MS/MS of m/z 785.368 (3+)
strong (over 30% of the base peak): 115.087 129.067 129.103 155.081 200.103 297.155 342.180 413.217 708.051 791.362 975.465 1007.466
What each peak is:
129.067: b2 +GA
200.103: b3 +A
342.180: b5 +AA
413.217: b6 +A
129.103: y1-H2O
Peptide: GAAAAAAAM[+15.9949]ASETSGHQGYQGFRK
Probability correct: 0.60
Alternative assignments: something else - 0.40
Observed mass: 2353.082 Da

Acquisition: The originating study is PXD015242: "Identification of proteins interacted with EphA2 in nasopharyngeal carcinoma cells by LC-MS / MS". The sample material stems from Homo sapiens. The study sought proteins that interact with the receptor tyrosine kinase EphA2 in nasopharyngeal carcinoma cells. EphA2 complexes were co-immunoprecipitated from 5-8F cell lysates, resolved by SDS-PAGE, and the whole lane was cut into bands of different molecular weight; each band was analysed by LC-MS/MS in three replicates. Sample details: strain: 5-8F nasopharyngeal carcinoma cell line; material: cell lysate; health: nasopharyngeal carcinoma; extract: anti-EphA2 co-immunoprecipitate, SDS-PAGE in-gel tryptic digest. Proteolysis: trypsin. The instrument was Q Exactive, and the fragmentation method was HCD.